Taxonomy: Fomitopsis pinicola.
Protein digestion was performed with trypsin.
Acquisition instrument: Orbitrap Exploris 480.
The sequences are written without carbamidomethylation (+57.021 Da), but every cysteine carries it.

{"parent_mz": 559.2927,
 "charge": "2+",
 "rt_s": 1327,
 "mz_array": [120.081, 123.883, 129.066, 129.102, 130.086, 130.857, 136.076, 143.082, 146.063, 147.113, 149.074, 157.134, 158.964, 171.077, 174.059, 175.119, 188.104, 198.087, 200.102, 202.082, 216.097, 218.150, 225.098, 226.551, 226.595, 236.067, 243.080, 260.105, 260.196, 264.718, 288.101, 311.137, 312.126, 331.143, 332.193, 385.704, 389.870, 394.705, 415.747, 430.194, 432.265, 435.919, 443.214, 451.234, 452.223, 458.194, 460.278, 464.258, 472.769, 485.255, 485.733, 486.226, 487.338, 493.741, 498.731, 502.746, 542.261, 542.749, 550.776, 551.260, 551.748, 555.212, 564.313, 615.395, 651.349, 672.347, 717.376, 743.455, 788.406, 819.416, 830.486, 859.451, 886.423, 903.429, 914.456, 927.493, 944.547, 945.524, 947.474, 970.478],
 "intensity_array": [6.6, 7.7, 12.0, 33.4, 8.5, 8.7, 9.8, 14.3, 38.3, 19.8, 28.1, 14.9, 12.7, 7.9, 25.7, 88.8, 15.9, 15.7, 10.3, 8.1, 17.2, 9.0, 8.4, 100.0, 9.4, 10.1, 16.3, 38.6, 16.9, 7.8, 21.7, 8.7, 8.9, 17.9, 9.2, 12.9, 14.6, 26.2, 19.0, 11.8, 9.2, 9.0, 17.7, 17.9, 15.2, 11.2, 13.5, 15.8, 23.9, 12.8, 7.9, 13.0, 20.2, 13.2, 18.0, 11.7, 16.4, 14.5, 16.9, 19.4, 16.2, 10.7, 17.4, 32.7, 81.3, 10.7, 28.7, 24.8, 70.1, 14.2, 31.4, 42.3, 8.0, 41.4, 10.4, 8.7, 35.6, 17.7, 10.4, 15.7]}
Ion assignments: 175.119 y1 +R, 487.338 y4 +ALK, 615.395 y5 +Q, 743.455 y6 +Q, 830.486 y7 +S, 415.747 y7++, 472.769 y8++ +N, 174.059 b1 +[Acetyl]-M, 288.101 b2 +N, 464.258 y8-NH3++, 146.063 a1, 260.105 a2, 550.776 precursor-NH3++
Sequence: [Acetyl]-MNSQQALKR (99%)
Elemental formula: C45H80N16O15S
Calculated mass: 1116.5710 Da
Precursor error: -0.1 ppm
Bonds covered: 6 of 8
Order not shown by the fragments: A6-K8